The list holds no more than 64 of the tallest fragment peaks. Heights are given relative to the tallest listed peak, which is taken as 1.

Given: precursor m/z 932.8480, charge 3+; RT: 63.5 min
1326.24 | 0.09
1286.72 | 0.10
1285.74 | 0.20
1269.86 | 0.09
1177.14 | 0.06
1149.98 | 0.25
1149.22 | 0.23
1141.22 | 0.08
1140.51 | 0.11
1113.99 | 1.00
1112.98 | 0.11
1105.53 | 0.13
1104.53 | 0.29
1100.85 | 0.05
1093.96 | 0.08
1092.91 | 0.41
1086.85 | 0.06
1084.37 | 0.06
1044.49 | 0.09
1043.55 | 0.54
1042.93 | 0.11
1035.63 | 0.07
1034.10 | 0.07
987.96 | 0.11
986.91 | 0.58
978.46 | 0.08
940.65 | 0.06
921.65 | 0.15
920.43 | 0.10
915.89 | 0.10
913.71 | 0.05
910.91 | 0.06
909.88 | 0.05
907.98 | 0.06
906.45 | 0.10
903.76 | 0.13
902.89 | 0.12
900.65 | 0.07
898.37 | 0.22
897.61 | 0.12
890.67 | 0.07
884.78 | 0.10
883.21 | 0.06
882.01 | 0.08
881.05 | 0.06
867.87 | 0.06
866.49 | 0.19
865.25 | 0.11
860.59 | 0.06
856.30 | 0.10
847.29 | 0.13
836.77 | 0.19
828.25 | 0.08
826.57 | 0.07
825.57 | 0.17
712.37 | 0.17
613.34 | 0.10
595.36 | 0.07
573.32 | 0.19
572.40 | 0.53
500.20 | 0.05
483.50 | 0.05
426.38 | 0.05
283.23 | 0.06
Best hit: AENGKLVIN(deam)GKPITIFQERDPTNIK (70%); or AENGKLVINGKPITIFQ(deam)ERDPTNIK (5%)
The site of the modification is ambiguous.
Observed mass: 2795.522 Da
What each peak is under the best match: 572.40 y_5; 1100.85 y_9; 836.77 y_14++; 900.65 y_15++; 986.91 y_17++; 1043.55 y_18++; 1092.91 y_19++; 1149.22 y_20++; 866.49 y_23+++; 500.20 b_5; 613.34 b_6; 712.37 b_7; 825.57 b_8; 940.65 b_9; 1112.98 b_20++; 1034.10 y_18-H2O++; 595.36 b_6-H2O; 573.32 y_5 13C

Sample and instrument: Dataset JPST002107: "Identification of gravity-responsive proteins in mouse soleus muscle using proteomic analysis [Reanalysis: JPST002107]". organism=Mus musculus. The proteins underwent trypsin digestion. Instrument used: LTQ Orbitrap Elite. Fragmentation used: CID. Fragments were measured at unit resolution, so match them within 0.5 m/z.